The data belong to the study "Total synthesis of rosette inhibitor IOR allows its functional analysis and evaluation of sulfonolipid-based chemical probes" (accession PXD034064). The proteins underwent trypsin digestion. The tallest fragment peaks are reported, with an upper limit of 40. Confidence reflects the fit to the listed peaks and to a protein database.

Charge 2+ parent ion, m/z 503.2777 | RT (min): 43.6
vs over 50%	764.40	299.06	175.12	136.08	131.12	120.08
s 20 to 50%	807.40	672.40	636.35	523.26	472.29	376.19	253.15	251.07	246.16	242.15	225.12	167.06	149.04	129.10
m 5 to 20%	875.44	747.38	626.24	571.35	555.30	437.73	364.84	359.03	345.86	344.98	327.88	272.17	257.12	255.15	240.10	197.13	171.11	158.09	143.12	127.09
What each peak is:
175.12 y1 +R
376.19 y3 +NS
523.26 y4 +F
636.35 y5 +L
764.40 y6 +Q
242.15 b2 +LQ
158.09 y1-NH3
747.38 y6-NH3
875.44 y7-NH3
437.73 y7-H2O 2+
225.12 b2-NH3
120.08 imm F
Hits:
1) LQQLFNSR	very high
Mods: none
Chemical formula: C44H72N14O13
Calculated mass: 1004.5403 Da
Error: +0.5 ppm
Bond coverage: 5 of 7
Source protein: Myosin (PTSG_04749, F2U9L1)
Location: 492-499
Precursor neutral mass: 1004.541 Da